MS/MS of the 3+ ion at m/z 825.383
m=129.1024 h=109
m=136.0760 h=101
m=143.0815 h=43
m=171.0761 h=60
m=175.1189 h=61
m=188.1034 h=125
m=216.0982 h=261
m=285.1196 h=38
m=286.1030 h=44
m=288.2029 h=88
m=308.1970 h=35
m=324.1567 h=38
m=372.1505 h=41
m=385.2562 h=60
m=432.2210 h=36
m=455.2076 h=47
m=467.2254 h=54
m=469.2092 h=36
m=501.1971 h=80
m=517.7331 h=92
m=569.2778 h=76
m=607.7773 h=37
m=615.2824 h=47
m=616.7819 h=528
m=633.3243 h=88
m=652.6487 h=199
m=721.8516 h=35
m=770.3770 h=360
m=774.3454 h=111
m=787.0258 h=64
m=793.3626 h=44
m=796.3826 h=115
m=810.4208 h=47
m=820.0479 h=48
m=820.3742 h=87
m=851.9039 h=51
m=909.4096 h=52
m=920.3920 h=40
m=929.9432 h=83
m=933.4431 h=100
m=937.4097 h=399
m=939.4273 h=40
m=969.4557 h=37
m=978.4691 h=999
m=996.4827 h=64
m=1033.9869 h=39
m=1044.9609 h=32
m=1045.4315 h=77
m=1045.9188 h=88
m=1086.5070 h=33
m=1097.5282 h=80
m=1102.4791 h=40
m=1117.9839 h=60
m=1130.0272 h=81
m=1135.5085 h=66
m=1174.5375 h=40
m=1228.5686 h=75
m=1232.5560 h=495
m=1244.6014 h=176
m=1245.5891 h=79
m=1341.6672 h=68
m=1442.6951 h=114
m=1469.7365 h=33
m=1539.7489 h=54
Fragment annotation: [(175.1189, "y1"), (432.2210, "y3"), (569.2778, "y4"), (810.4208, "y6"), (996.4827, "y8"), (1097.5282, "y9"), (1228.5686, "y10"), (1341.6672, "y11"), (1469.7365, "y12"), (929.9432, "y15²⁺"), (978.4691, "y16²⁺"), (1086.5070, "y18²⁺"), (1130.0272, "y19²⁺"), (216.0982, "b2"), (969.4557, "y16-H2O²⁺"), (1033.9869, "y17-H2O²⁺"), (285.1196, "b3-H2O"), (286.1030, "b3-NH3"), (372.1505, "b4-H2O"), (501.1971, "b5-H2O"), (188.1034, "a2"), (324.1567, "int(EPP)"), (615.2824, "int(PPEYQ)"), (136.0760, "immonium Y")]
Ranked matches:
#1 NTSSEPPEYQLMTGEQIHQER - confident
PTMs: none
Calculated mass: 2473.1180 Da
Share of listed intensity explained: 37%
Bond coverage: 13 of 20
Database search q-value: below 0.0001
Source protein: Translation initiation factor IF-3, mitochondrial (Mtif3, Q9CZD5)
Residues: 117-137
Protein's organism: Mus musculus
Observed mass: 2473.127 Da
Order taken from the database: N1-T2, S4-E5, P7-Y9, G14-E15, Q16-I17, Q19-E20

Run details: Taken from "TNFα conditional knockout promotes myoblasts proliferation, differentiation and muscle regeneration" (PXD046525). Sample source (organism): Mus musculus. The sample: material: primary myoblasts; genotype: floxed control (Tnf flox); time: 2 days differentiation; extract: nuclear protein fraction. Proteins were proteolysed with trypsin. Instrument: Orbitrap Exploris 480; fragmentation: HCD.